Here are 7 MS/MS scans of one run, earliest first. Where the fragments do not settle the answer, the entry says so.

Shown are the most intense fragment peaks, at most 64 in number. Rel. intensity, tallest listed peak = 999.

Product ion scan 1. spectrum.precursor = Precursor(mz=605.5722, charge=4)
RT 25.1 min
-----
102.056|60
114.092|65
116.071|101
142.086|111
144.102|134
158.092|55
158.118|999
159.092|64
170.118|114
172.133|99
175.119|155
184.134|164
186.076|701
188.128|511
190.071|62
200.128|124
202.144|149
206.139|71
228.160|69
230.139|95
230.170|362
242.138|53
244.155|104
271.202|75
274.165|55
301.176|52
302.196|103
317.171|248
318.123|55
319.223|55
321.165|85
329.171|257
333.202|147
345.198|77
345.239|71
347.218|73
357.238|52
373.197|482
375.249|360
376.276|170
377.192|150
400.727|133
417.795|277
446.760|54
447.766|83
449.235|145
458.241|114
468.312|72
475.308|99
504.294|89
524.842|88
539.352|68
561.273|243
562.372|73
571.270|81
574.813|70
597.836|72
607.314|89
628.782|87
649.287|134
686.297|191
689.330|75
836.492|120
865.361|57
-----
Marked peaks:
mz,ion
376.276,y1
417.795,y3++
475.308,y4++
524.842,y5++
400.727,b5++
449.235,b6++
571.270,b8++
628.782,b9++
686.297,b10++
468.312,b2-NH3
539.352,b3-NH3
102.056,imm(E)
230.170,tag ion
Plausible peptides:
- [TMT6plex]-RVAEDD[Dehydrated]EDDDVDTK[TMT6plex]K[TMT6plex]: toss-up
- [TMT6plex]-RVAEDDED[Dehydrated]DDVDTK[TMT6plex]K[TMT6plex]: long shot

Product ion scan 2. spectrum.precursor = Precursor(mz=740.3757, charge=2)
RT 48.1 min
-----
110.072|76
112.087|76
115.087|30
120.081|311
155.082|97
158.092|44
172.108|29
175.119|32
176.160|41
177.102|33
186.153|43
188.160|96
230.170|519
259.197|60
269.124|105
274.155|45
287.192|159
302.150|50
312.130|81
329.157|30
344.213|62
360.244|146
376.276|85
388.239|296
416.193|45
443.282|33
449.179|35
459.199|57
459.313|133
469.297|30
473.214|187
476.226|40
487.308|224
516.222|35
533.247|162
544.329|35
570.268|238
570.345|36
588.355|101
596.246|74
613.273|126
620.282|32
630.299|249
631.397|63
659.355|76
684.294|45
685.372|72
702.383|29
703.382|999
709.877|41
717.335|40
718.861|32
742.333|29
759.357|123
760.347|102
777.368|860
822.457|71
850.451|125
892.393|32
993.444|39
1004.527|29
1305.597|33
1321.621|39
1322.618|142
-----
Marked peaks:
mz,ion
175.119,y1
329.157,y3
476.226,y4
533.247,y5
630.299,y6
777.368,y7
892.393,y8
993.444,y9
287.192,b1
388.239,b2
487.308,b3
588.355,b4
703.382,b5
850.451,b6
1004.527,b8
158.092,y1-NH3
312.130,y3-NH3
459.199,y4-NH3
516.222,y5-NH3
613.273,y6-NH3
759.357,y7-H2O
760.347,y7-NH3
469.297,b3-H2O
570.345,b4-H2O
685.372,b5-H2O
259.197,a1
360.244,a2
459.313,a3
822.457,a6
155.082,internal PG
302.150,internal FPG
112.087,imm(R-NH3)
120.081,imm(F)
230.170,tag ion
Plausible peptides:
- [TMT6plex]-GTVTDFPGFD[Dehydrated]GR: very likely
Elemental formula: C64[13C]4H99N16[15N]O20; Mass error: +0.8 ppm; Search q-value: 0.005; From protein: Annexin A5 (Anxa5, P48036)

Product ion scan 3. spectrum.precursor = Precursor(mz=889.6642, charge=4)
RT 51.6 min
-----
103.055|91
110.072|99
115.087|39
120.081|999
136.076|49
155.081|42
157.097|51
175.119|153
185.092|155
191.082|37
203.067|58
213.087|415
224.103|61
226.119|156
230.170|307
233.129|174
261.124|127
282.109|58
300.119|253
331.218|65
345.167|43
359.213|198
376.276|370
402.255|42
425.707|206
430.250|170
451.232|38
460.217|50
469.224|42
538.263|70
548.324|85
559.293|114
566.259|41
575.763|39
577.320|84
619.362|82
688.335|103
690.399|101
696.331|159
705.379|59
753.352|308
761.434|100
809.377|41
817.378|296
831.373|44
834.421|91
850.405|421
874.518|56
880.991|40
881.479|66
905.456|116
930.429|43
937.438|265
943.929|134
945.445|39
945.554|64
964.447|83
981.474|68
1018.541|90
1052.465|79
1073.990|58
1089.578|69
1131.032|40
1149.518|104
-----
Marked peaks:
mz,ion
175.119,y1
451.232,y3
226.119,y3++
538.263,y4
696.331,y6
753.352,y7
850.405,y8
425.707,y8++
937.438,y9
469.224,y9++
1052.465,y10
1149.518,y11
359.213,b1
430.250,b2
559.293,b3
688.335,b4
817.378,b5
964.447,b6
831.373,b11++
943.929,b13++
1073.990,b15++
261.124,y4-NH3++
460.217,y9-H2O++
566.259,y11-H2O++
331.218,a1
402.255,a2
155.081,internal PG
157.097,internal SP-CO
185.092,internal SP
203.067,internal DS
213.087,internal PD
282.109,internal PDS-H2O
300.119,internal PDS
110.072,imm(H)
120.081,imm(F)
136.076,imm(Y)
230.170,tag ion
Plausible peptides:
- [TMT6plex]-EAEEEFW[Trp->Kynurenin]QNQHPQPYIFPDSPGGTSFER: likely

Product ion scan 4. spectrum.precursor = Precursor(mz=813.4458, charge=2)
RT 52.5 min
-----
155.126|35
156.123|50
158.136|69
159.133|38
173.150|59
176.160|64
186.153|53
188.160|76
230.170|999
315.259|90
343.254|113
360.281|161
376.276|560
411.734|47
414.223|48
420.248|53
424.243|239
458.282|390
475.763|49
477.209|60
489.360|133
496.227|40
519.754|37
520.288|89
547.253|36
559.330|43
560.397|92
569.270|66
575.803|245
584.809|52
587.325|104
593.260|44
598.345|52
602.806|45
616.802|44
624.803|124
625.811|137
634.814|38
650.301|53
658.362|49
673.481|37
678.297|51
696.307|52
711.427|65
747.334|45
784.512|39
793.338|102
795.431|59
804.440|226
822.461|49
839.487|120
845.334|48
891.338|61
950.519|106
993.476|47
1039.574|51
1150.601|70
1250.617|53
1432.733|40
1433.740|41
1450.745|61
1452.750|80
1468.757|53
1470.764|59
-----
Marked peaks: -
Plausible peptides: unassigned

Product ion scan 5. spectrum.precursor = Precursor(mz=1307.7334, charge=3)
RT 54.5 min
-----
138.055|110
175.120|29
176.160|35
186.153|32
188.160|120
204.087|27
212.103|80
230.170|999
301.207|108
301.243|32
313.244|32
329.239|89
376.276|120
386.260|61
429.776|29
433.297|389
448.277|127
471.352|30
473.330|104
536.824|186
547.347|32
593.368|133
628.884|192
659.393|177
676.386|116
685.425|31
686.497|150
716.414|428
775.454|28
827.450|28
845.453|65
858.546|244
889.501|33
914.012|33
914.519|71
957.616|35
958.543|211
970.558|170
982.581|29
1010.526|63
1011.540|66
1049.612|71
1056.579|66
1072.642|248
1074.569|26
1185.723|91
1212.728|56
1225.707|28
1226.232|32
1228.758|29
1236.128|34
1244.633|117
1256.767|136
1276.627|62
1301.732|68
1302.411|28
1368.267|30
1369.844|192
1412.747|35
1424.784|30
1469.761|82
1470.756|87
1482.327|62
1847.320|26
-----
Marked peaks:
mz,ion
376.276,y1
433.297,y2
659.393,y4
716.414,y5
845.453,y6
958.543,y7
1412.747,y11
1469.761,y12
914.012,y13++
970.558,y14++
1056.579,y16++
329.239,b1
686.497,b2
858.546,b4
429.776,b4++
957.616,b5
1072.642,b6
536.824,b6++
1185.723,b7
593.368,b7++
1256.767,b8
628.884,b8++
1369.844,b9
685.425,b9++
1368.267,b20++
1482.327,b22++
827.450,y6-H2O
301.243,a1
1228.758,a8
1301.732,precursor-H2O+++
471.352,internal LK[TMT6plex]
230.170,tag ion
914.519,y13++ iso1
1470.756,y12 iso1
Plausible peptides:
- [TMT6plex]-VK[TMT6plex]GDVDLALPN[Deamidated]VEGDLK[TMT6plex]GPEIDIEGPEGK[TMT6plex]: likely
- [TMT6plex]-VK[TMT6plex]GDVDLALPNVEGDLK[TMT6plex]GPEIDIEGPEGK[TMT6plex] selected as M+1: long shot
From protein: AHNAK nucleoprotein (Ahnak, E9Q616)

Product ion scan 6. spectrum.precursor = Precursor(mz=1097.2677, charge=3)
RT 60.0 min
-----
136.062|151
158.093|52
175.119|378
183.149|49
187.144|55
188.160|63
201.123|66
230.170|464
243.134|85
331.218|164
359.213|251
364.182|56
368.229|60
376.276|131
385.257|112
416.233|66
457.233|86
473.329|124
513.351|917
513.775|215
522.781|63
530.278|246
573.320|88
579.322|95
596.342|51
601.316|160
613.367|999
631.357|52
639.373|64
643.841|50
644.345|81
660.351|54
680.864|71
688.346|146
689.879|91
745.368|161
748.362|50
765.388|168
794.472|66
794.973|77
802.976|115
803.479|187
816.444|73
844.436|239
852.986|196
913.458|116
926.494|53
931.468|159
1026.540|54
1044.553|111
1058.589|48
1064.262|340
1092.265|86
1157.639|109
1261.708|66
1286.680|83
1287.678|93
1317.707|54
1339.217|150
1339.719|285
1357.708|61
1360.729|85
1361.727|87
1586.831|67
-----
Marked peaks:
mz,ion
175.119,y1
385.257,y3
613.367,y4
926.494,y7
852.986,y14++
359.213,b1
416.233,b2
530.278,b3
601.316,b4
688.346,b5
745.368,b6
844.436,b7
931.468,b8
1044.553,b9
1157.639,b10
1286.680,b11
1357.708,b12
1339.217,b24++
158.093,y1-NH3
368.229,y3-NH3
596.342,y4-NH3
1360.729,y11-NH3
680.864,y11-NH3++
913.458,b8-H2O
1026.540,b9-H2O
331.218,a1
573.320,a4
660.351,a5
816.444,a7
201.123,internal SL
243.134,internal LE
230.170,tag ion
1287.678,b11 iso1
1339.719,b24++ iso1
1361.727,y11-NH3 iso1
Plausible peptides:
- [TMT6plex]-EGNASGVSLLEALDTILPPTRPTDK[Succinyl]PLR: very likely
Elemental formula: C141[13C]4H242N37[15N]O48; Mass error: +1.4 ppm; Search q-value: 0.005; From protein: Elongation factor 1-alpha 2 (Eef1a2, P62631)

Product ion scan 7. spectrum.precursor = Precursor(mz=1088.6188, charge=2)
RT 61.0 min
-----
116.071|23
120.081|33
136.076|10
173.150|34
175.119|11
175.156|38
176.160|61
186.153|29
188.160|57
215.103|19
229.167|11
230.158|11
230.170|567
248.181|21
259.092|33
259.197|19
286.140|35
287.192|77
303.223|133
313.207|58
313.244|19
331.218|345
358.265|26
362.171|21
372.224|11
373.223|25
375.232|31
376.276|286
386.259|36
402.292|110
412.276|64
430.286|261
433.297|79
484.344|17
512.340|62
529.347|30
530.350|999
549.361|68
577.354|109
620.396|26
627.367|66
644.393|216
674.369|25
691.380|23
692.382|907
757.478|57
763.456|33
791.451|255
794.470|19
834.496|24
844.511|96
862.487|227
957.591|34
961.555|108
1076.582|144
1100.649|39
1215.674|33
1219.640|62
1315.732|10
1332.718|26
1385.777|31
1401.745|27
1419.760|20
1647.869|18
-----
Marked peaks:
mz,ion
376.276,y1
433.297,y2
530.350,y3
644.393,y4
757.478,y5
844.511,y6
957.591,y7
1100.649,y8
1215.674,y9
1385.777,y11
331.218,b1
430.286,b2
577.354,b3
692.382,b4
791.451,b5
862.487,b6
961.555,b7
1076.582,b8
1219.640,b9
1332.718,b10
1419.760,b11
358.265,y1-H2O
512.340,y3-H2O
627.367,y4-NH3
412.276,b2-H2O
674.369,b4-H2O
1401.745,b11-H2O
303.223,a1
402.292,a2
549.361,a3
763.456,a5
834.496,a6
215.103,internal DV
259.092,internal DE[Methyl]
286.140,internal DVA
362.171,internal VFD
120.081,imm(F)
230.170,tag ion
Plausible peptides:
- [TMT6plex]-TVFDVAVDE[Methyl]LSLNPGK[TMT6plex]: very likely
Elemental formula: C93[13C]8H164N20[15N]2O30; Mass error: +1.7 ppm; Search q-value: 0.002; From protein: Hexokinase-2 (Hk2, O08528)

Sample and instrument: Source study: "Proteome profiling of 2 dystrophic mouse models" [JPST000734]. The biological material was derived from Mus musculus. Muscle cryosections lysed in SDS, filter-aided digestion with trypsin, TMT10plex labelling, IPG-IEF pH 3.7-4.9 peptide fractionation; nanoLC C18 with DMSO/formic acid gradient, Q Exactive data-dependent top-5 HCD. Sample details: strain: C57BL/6 background; material: tibialis anterior muscle; health: mixed: healthy and Duchenne muscular dystrophy models; time: 16 weeks of age; multiplexed genotypes: wild type, mdx, mdx52 (3 mice each); fraction: IEF fraction 25. Protease for the digest: trypsin. Instrument used: Q Exactive. Fragmentation used: HCD.